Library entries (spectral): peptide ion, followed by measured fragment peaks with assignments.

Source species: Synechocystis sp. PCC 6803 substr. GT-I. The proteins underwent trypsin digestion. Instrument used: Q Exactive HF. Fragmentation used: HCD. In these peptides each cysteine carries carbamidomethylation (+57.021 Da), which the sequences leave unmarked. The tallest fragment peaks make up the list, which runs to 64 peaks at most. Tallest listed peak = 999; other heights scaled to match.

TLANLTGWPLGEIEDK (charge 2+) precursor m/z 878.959
	129.102	62 y1-H2O
	155.082	27
	157.097	80
	171.113	48 internal-LG
	178.054	71
	186.087	85 internal-AN
	187.144	362 a2
	200.140	100 internal-NL-CO
	203.139	75
	210.026	367
	212.022	43
	215.139	300 b2
	228.134	66 internal-NL
	262.140	68 y2
	268.166	85 b3-H2O
	271.140	491
	286.177	79 b3
	299.171	86 internal-LAN
	304.190	45
	356.230	94
	365.183	57
	367.234	54
	382.209	60 b4-H2O
	383.194	56 b4-NH3
	384.224	56
	391.183	62 y3
	397.209	27 internal-PLGE
	400.219	144 b4
	468.282	73
	480.320	46
	485.307	44 a5
	495.293	45 b5-H2O
	504.268	106 y4
	510.295	52 internal-PLGEI
	513.303	87 b5
	563.354	43
	597.326	54 b6-NH3
	616.331	78
	636.338	27
	680.329	230
	687.391	60
	690.330	163 y6
	754.360	80
	773.385	71
	793.413	29
	838.395	47
	851.509	47
	882.450	28 y8-H2O
	894.461	96
	900.468	999 y8
	943.547	47
	1007.543	152
	1070.636	57
	1071.642	79
	1086.547	227 y9
	1106.611	76
	1143.568	469 y10
	1244.617	543 y11
	1276.717	27
	1309.778	149
	1357.698	79 y12
	1373.773	374
	1471.750	80 y13
	1542.773	80 y14
Chance of being right: 99%

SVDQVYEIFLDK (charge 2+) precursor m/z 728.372
	101.071	114 imm(Q)
	112.113	89
	120.081	301 imm(F)
	129.102	165 y1-H2O
	136.076	202 imm(Y)
	147.113	213 y1
	159.092	147
	159.113	999 a2
	171.150	92
	175.119	258
	183.149	263
	187.108	337 b2
	197.129	98
	199.144	474
	201.124	100
	211.144	187
	211.302	83
	214.156	89
	225.196	139
	227.139	307
	229.119	95
	244.093	412
	253.191	407
	257.125	116
	262.140	215 y2
	284.161	255
	286.140	166
	293.114	105
	302.135	85 b3
	319.161	125
	339.167	84
	340.187	111
	343.161	126 internal-VDQ
	363.187	374
	366.275	186
	375.224	140 y3
	381.142	148
	385.209	119
	430.195	86 b4
	476.272	187
	483.268	94
	494.224	141
	522.293	270 y4
	535.303	113
	560.314	121
	635.378	146 y5
	659.388	94
	719.207	98
	723.709	90
	730.420	139
	733.381	130
	764.420	142 y6
	834.430	242
	859.462	205
	860.467	208
	922.525	128
	927.483	531 y7
	947.518	198
	973.551	83
	1026.554	191 y8
	1069.602	474
	1070.602	839
	1228.671	178
	1269.641	182 y10
Chance of being right: 99%

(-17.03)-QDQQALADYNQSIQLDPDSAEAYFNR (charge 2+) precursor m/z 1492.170
	240.098	18
	289.162	94 y2
	355.125	64 b3
	372.152	44 internal-DQQ
	436.230	187 y3
	455.188	28 a4
	466.156	19 b4-NH3
	483.183	412 b4
	536.210	42 b5-H2O
	537.197	48 b5-NH3
	554.221	961 b5
	592.237	22
	599.294	127 y4
	667.305	452 b6
	670.331	168 y5
	721.318	20 b7-NH3
	738.341	206 b7
	792.355	19
	799.374	100 y6
	853.369	69 b8
	870.408	75 y7
	935.894	34
	957.441	219 y8
	1016.440	38 b9
	1017.427	19
	1034.505	18
	1053.446	37
	1151.511	33 y10-H2O
	1152.503	54 y10-NH3
	1166.519	20
	1169.522	999 y10
	1202.028	43
	1241.515	18 b11-NH3
	1258.530	155 b11
	1284.549	392 y11
	1311.094	42
	1328.539	18 b12-NH3
	1341.682	41
	1397.636	166 y12
	1400.649	18
	1507.681	53 y13-H2O
	1508.669	124 y13-NH3
	1525.694	309 y13
	1638.775	91 y14
	1643.742	41
	1655.828	20
	1699.790	42 b15
	1708.807	19
	1725.807	138 y15
	1726.813	166 y15 isotope
	1744.946	18
	1836.845	41 y16-NH3
	1853.864	36 y16
	1854.868	45 y16 isotope
	1967.912	92 y17
	1968.915	123 y17 isotope
	2130.978	43 y18
	2131.967	61 y18 isotope
	2229.005	35
	2246.021	95
	2247.000	147
	2317.050	79 y20
	2318.040	128 y20 isotope
	2431.108	46
Chance of being right: 99%

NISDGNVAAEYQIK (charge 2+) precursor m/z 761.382
	112.087	21
	129.102	26 y1-H2O
	130.086	32 y1-NH3
	136.076	73 imm(Y)
	141.102	42
	147.113	71 y1
	155.118	82
	158.093	13
	175.119	98
	183.113	96 internal-IS-H2O
	200.140	999 a2
	201.124	26 internal-IS
	203.067	44 internal-SD
	211.108	24 b2-NH3
	213.087	14
	214.118	22 internal-NV
	228.135	308 b2
	259.140	30
	260.198	44 y2
	272.172	128
	292.129	35 internal-YQ
	297.155	22 b3-H2O
	298.139	25 b3-NH3
	302.135	28
	315.166	61 b3
	328.114	14
	356.121	22
	371.230	31 y3-NH3
	374.131	36 internal-SDGN
	388.255	54 y3
	473.198	52
	481.738	31
	492.208	23 internal-AEYQ
	497.199	24
	531.291	13
	551.277	14
	551.319	132 y4
	555.268	29
	559.284	78
	563.246	32
	584.234	14 b6-NH3
	659.849	358
	680.362	100 y5
	683.299	29 b7-NH3
	700.327	38 b7
	738.864	68
	746.365	14
	751.399	185 y6
	751.870	38
	752.388	73
	822.436	359 y7
	898.434	25
	921.506	94 y8
	962.470	225
	981.476	25
	1035.548	23 y9
	1092.569	108 y10
	1109.533	15
	1144.546	23
	1148.524	14
	1207.595	92 y11
	1276.620	29 y12-H2O
	1277.608	26 y12-NH3
	1294.629	488 y12
Chance of being right: 99%

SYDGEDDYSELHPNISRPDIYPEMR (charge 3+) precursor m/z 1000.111
	223.108	332 a2
	251.103	88 b2
	279.097	29 internal-YD
	302.098	41 internal-DGE
	306.159	249 y2
	366.130	77 b3
	417.125	49 internal-DGED
	423.151	26 b4
	532.151	32
	532.253	22 y4
	534.184	24 b5-H2O
	552.194	27 b5
	580.189	22
	632.310	44 y10++
	632.812	44 y10++ isotope
	649.209	22 b6-H2O
	667.221	35 b6
	688.853	26 y11++
	745.875	33 y12++
	746.229	20
	764.236	38 b7-H2O
	778.037	27
	780.397	33
	782.247	53 b7
	785.890	23 y13-NH3++
	794.401	999 y13++
	808.402	147 y6
	816.381	27
	854.423	26 y14-NH3++
	862.930	415 y14++
	878.403	114 y22+++
	916.744	104 y23+++
	919.473	165 y15++
	927.301	33 b8-H2O
	945.314	27 b8
	971.437	33
	983.992	122 y16++
	989.922	21 b17++
	994.106	106 precursor-H2O+++
	1020.482	65 y8
	1027.510	309 y17++
	1046.407	22
	1095.964	32 b19++
	1109.041	209 y18++
	1143.370	21 b10-H2O
	1158.044	30 y19-NH3++
	1161.414	32
	1166.555	119 y19++
	1167.057	200 y19++ isotope
	1224.068	173 y20++
	1245.546	28
	1256.462	21 b11-H2O
	1274.474	23 b11
	1275.468	26 b11 isotope
	1282.643	48
	1288.590	51 y21++
	1317.101	134 y22++
	1347.088	45 b23++
	1366.106	35 y23-NH3++
	1374.615	147 y23++
	1383.532	48 a12
	1393.510	34 b12-H2O
	1411.529	196 b12
	1570.760	21 y13-NH3
Chance of being right: 99%